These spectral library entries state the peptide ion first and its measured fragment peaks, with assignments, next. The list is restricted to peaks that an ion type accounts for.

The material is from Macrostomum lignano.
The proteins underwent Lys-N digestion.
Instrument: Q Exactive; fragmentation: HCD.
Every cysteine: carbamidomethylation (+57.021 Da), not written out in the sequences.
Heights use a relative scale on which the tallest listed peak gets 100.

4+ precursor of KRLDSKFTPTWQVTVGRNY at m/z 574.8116
101.0716 24 immonium Q
120.0812 26 immonium F
136.0759 21 immonium Y
159.0919 86 immonium W
171.1131 15 internal TP-28
173.1288 27 internal VT-28
181.0973 7 internal TP-18
183.1130 9 internal VT-18
199.1081 16 internal TP
201.1237 14 internal VT
216.1344 5 internal SK
315.1455 8 internal WQ
346.1834 8 y6-18(2+)
414.2471 5 internal TVGR
429.2539 8 b7-18(2+)
454.2511 5 b11(3+)
488.7832 13 b8(2+)
509.2475 75 y4
513.2488 6 internal PTWQ
513.3155 22 b4
578.8282 22 b10-18(2+)
587.8334 31 b10(2+)
608.3159 56 y5
671.8678 12 b11-18(2+)
680.8738 22 b11(2+)
709.3637 100 y6
728.4453 5 b6
735.8980 6 b12-18(2+)
736.3950 9 b12-17(2+)
744.9026 22 b12(2+)
808.4325 40 y7
919.4636 6 y8-17
958.5506 7 b8-18
976.5626 8 b8
Est. probability: 99%

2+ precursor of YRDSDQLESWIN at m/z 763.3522
101.0716 4 immonium Q
102.0556 9 immonium E
133.0611 34 y1
136.0760 11 immonium Y
159.0920 100 immonium W
199.0719 4 internal ES-18
215.1394 3 internal LE-28
217.0823 4 internal ES
229.1188 9 y2-17
243.1344 5 internal LE
246.1242 9 internal SW-28
246.1453 25 y2
272.1762 12 internal WI-28
274.1190 20 internal SW
300.1712 5 internal WI
303.1457 3 b2-17
320.1728 2 b2
383.1617 3 b6(2+)
385.1517 4 internal ESW-18
387.2046 2 internal SWI
403.1606 3 internal ESW
417.1931 4 b3-18
439.7043 4 b7(2+)
504.2247 2 b8(2+)
631.7765 7 b10-18(2+)
637.2587 20 b5
765.3174 14 b6
850.4082 6 a7
878.4022 11 b7
979.4484 6 a8
1007.4442 24 b8
1066.4829 6 a9
1076.4664 22 b9-18
1094.4771 27 b9
1252.5616 23 a10
1262.5433 3 b10-18
1280.5560 23 b10
Est. probability: 99%

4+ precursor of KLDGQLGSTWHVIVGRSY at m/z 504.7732
101.0716 9 immonium Q
110.0719 53 immonium H
136.0760 17 immonium Y
159.0919 42 immonium W
182.0815 11 y1
185.1653 8 internal VI-28
209.1402 14 internal HV-28
213.1602 6 internal VI
237.1351 17 internal HV
242.1503 55 internal QL
242.1863 7 b2
263.1395 100 b5-17(2+)
301.1145 15 internal DGQ
324.1457 15 internal WH
357.2136 9 b3
414.2352 11 b4
423.2151 6 internal WHV
425.1906 8 internal TWH
465.7623 33 y8(2+)
482.2365 37 y4
514.2983 8 a5
525.2672 34 b5-17
542.2945 51 b5
550.2880 7 y9-17(2+)
558.8022 10 y9(2+)
581.3049 47 y5
652.8411 7 y11(2+)
672.3471 11 y12-18(2+)
681.3531 23 y12(2+)
694.3895 83 y6
793.4581 68 y7
930.5177 32 y8
1116.5979 6 y9
Est. probability: 99%

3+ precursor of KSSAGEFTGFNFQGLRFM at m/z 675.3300
101.0716 3 immonium Q
102.0556 2 immonium E
104.0535 2 immonium M
120.0812 100 immonium F
143.1183 2 internal GL-28
150.0586 4 y1
159.0767 2 internal SA
171.1132 2 internal GL
177.1026 7 internal GF-28
187.0716 2 internal GE
205.0977 3 internal GF
231.1133 2 internal FT-18
234.1241 5 internal FN-28
249.1236 2 internal FT
262.1190 6 internal FN
276.1345 3 internal FQ
297.1272 5 y2
319.1406 2 internal GFN
327.2145 4 internal GLR
374.2036 2 b4
395.6910 2 b8-18(2+)
424.2018 1 b9-18(2+)
436.2021 2 y3-17
453.2287 9 y3
542.2581 1 b6-18
560.2684 7 b6
566.3131 5 y4
623.3346 41 y5
637.2975 2 b12(2+)
679.3449 1 a7
707.3372 6 b7
734.3675 6 y6-17
751.3937 19 y6
790.3735 2 b8-18
808.3853 3 b8
847.3977 3 b9-18
864.4312 2 b16(2+)
865.4065 10 b9
898.4617 12 y7
995.4755 3 y8-17
1012.4931 9 precursor(2+)
1109.4987 1 b11-17
1126.5184 6 b11
Est. probability: 99%

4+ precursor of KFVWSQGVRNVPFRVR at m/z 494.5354
101.1081 5 a1
120.0812 100 immonium F
159.0919 47 immonium W
175.1193 14 y1
216.0982 5 internal SQ
219.1497 55 internal FV-28
247.1443 12 internal FV
258.1605 19 b2-18
259.1442 8 b2-17
274.1876 4 y2
276.1712 5 b2
286.1553 6 internal VW
337.7091 6 y5(2+)
472.2729 12 y12(3+)
490.2786 9 precursor-17(4+)
490.5288 7 precursor-17(4+) M+1
534.2997 76 y13(3+)
567.3227 90 y14(3+)
591.8473 15 y10-17(2+)
600.3619 7 y10(2+)
616.3456 61 y15(3+)
655.8780 10 y11-17(2+)
657.3846 9 y5-17
664.3843 7 y11(2+)
674.4119 10 y5
699.3933 40 y12-17(2+)
707.9062 50 y12(2+)
791.9406 10 y13-18(2+)
792.4338 43 y13-17(2+)
800.9457 67 y13(2+)
841.9692 6 y14-17(2+)
850.4811 7 y14(2+)
Est. probability: 99%